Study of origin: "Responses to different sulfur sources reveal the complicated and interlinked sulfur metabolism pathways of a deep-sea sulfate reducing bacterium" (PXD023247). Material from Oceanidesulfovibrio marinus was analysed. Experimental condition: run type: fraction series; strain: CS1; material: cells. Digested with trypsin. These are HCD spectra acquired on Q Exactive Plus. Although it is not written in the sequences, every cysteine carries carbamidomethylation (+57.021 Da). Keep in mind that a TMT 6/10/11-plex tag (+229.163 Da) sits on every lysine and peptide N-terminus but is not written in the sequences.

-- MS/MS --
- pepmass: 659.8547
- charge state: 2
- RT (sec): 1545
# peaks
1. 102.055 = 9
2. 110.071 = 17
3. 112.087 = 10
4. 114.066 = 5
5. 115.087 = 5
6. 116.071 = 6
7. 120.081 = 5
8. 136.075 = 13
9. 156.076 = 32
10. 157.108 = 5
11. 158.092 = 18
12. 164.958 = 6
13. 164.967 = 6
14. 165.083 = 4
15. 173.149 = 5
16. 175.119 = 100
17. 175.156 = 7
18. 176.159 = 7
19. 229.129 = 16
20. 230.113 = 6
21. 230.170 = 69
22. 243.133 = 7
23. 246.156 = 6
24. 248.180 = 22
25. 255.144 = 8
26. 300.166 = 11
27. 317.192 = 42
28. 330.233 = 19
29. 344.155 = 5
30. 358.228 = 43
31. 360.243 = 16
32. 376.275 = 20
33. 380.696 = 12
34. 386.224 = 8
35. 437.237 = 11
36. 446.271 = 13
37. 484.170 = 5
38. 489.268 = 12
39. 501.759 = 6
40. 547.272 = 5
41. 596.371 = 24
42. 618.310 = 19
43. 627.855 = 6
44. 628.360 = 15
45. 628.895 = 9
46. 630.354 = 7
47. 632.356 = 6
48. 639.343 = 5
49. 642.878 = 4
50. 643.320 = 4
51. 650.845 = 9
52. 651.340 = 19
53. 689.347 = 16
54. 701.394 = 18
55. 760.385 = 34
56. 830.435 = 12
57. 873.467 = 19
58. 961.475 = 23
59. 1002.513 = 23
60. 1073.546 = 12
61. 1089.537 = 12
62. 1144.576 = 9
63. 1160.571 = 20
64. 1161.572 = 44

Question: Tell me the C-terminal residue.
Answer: R, arginine.

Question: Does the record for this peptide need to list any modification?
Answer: Modifications to report: none.

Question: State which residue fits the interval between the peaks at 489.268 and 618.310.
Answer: The gap amounts to 129.042; the matching residue is glutamate (E) at residue mass 129.043.

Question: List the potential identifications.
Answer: QMEAALEAAR, 0.99

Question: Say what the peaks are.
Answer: 102.055 = imm E, 112.087 = imm R-NH3, 157.108 = y1-H2O, 158.092 = y1-NH3, 175.119 = y1, 229.129 = y2-NH3, 230.170 = whole tag, 243.133 = int(LE), 246.156 = y2, 300.166 = y3-NH3, 317.192 = y3, 330.233 = a1, 358.228 = b1, 489.268 = b2, 618.310 = b3, 630.354 = y6, 650.845 = precursor-H2O 2+, 651.340 = precursor-NH3 2+, 689.347 = b4, 701.394 = y7, 760.385 = b5, 830.435 = y8, 873.467 = b6, 961.475 = y9, 1002.513 = b7, 1073.546 = b8, 1144.576 = b9

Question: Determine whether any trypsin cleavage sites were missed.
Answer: None were missed.

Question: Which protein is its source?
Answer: Efflux transporter periplasmic adaptor subunit (DQK91_16990, A0A6P1ZD36), residues 176 to 185 (shared; other genes: 1).

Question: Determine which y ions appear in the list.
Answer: y1, y2, y3, y6, y7, y8 and y9.